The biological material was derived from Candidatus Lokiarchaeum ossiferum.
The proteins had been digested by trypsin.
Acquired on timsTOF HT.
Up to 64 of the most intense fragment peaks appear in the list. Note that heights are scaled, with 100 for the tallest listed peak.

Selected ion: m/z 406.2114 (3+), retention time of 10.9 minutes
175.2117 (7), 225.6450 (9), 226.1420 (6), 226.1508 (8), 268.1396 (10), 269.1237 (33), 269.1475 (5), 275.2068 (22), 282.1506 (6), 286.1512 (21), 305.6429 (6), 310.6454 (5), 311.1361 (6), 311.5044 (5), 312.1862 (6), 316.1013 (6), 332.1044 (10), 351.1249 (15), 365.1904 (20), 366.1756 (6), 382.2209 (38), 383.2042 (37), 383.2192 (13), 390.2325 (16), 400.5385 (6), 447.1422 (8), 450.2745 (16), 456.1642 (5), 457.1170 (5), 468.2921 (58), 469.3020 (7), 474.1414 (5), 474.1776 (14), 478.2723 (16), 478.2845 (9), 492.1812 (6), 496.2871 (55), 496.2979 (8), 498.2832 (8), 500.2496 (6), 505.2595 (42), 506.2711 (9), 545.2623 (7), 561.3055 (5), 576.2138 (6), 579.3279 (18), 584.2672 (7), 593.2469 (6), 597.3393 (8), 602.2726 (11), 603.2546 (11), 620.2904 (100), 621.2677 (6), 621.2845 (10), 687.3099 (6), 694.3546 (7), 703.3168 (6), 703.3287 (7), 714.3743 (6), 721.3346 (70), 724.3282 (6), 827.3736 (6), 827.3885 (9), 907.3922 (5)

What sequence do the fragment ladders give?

Precursor record: m/z 406.2114 | charge 3+ | neutral mass 1215.612 Da.

y ladder (C-terminus first), start = water + proton (19.018):
y2 275.2068: +256.1890 = a mass that would fit K + K
y3 390.2325: +115.0257 = D
y4 505.2595: +115.0270 = D
y5 620.2904: +115.0309 = D
y6 721.3346: +101.0442 = T
From the last y ion to the intact peptide (MH+): 495.29 = an unassigned stretch

With a proton (1.007) as the starting point, the b ladder from the N-terminus reads:
b2 286.1512: +285.1439 = maybe E + R, or V + W; order not shown
b3 383.2042: +97.0530 = P
b4 496.2871: +113.0829 = L/I
b5 597.3393: +101.0522 = T
b7 827.3885: +230.0492 = a mass that would fit D + D
Whole peptide (MH+, less water) minus the last b ion: 371.22 = an unassigned stretch

Combined: [gap 285.1439]PLTDDD[gap 256.1890]. These steps give only the mass of each gap. Leu and Ile weigh the same, so both are written L.

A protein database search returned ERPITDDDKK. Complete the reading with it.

ER weighs 285.144, for the gap of 285.1439.
KK weighs 256.190, for the gap of 256.1890.
The whole peptide comes to 1215.610 Da, against 1215.612 measured.

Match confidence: secure
Fragment annotation:
275.2068,y(2)
390.2325,y(3)
505.2595,y(4)
620.2904,y(5)
310.6454,y(5)++
721.3346,y(6)
286.1512,b(2)
383.2042,b(3)
496.2871,b(4)
597.3393,b(5)
827.3885,b(7)
602.2726,y(5)-H2O
603.2546,y(5)-NH3
703.3287,y(6)-H2O
268.1396,b(2)-H2O
269.1237,b(2)-NH3
365.1904,b(3)-H2O
366.1756,b(3)-NH3
478.2723,b(4)-H2O
579.3279,b(5)-H2O
694.3546,b(6)-H2O
468.2921,a(4)
400.5385,prec-NH3+++